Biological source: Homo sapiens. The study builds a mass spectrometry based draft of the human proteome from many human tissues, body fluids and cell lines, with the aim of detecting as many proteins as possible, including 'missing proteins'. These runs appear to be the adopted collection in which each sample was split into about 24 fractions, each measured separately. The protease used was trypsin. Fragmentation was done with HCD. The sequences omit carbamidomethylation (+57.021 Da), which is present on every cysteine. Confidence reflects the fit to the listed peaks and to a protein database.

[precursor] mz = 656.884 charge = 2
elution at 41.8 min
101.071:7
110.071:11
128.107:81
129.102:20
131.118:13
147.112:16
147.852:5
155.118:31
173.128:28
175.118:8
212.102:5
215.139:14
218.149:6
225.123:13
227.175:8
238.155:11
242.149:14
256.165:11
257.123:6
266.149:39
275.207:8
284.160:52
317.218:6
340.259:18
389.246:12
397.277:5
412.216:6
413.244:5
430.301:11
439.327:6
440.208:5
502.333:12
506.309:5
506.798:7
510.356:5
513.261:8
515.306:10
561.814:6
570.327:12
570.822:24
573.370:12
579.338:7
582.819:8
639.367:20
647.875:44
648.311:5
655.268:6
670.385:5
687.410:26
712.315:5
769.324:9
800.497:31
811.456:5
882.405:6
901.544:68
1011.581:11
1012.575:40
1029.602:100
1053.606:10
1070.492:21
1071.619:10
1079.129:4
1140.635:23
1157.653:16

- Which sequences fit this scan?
  (ac)-LQQTLNALNKK
Match probability: 99%
Other contenders: none

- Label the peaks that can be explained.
  101.071: immonium Q; 128.107: a1; 129.102: y1-18; 147.112: y1; 215.139: int TL; 256.165: a2; 257.123: int QQ; 266.149: b2-18; 275.207: y2; 284.160: b2; 389.246: y3; 412.216: b3; 502.333: y4; 513.261: b4; 515.306: y9^2+; 570.327: y10-18^2+; 570.822: y10-17^2+; 573.370: y5; 579.338: y10^2+; 647.875: precursor-18^2+; 670.385: y6-17; 687.410: y6; 800.497: y7; 901.544: y8; 1011.581: y9-18; 1012.575: y9-17; 1029.602: y9; 1140.635: y10-17; 1157.653: y10